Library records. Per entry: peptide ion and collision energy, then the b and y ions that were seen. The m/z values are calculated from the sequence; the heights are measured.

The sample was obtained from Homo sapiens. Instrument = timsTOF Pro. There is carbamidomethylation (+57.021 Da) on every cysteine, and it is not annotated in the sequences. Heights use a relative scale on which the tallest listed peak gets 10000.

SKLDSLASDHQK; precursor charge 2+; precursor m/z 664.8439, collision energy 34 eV
	644.3614	5752 <b6>
	685.3264	5249 <y6>
	798.4105	5000 <y7>
	885.4424	10000 <y8>
	1000.4694	3250 <y9>
	1113.5535	4937 <y10>

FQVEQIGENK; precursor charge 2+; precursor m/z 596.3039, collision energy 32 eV
	276.1343	5469 <b2>
	390.1983	9570 <y3>
	447.2198	8545 <y4>
	504.2453	10000 <b4>
	560.3038	7607 <y5>
	688.3624	4871 <y6>
	817.4050	6411 <y7>
	916.4734	8120 <y8>
	1044.5320	4956 <y9>

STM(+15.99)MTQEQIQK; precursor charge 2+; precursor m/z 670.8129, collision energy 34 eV
	467.1629	5889 <b4>
	773.4152	8667 <y6>
	874.4629	3667 <y7>
	1005.5034	10000 <y8>
	1152.5388	8110 <y9>
	1194.5129	8110 <b10>

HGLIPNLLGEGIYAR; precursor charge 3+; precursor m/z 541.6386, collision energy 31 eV
	409.2194	6104 <y3>
	421.2558	4463 <b4>
	518.3085	5142 <b5>
	579.3250	10000 <y5>
	632.3515	5537 <b6>
	708.3675	7119 <y6>
	745.4355	5142 <b7>
	765.3890	4690 <y7>
	878.4730	2825 <y8>

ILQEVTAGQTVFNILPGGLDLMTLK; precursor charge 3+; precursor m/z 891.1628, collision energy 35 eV
	484.2766	1169 <b4>
	522.7916	9917 <y10²⁺>
	579.3336	4636 <y11²⁺>
	583.3450	4958 <b5>
	605.3691	3547 <y5>
	684.3926	3386 <b6>
	720.3961	2097 <y6>
	755.4298	3831 <b7>
	890.5016	2500 <y8>
	940.5098	1854 <b9>
	947.5230	2057 <y9>
	1041.5575	2460 <b10>
	1044.5758	10000 <y10>
	1045.0718	3267 <y20²⁺>
	1140.6260	2097 <b11>
	1157.6599	2178 <y11>
	1270.7439	2661 <y12>
	1401.7373	2944 <b13>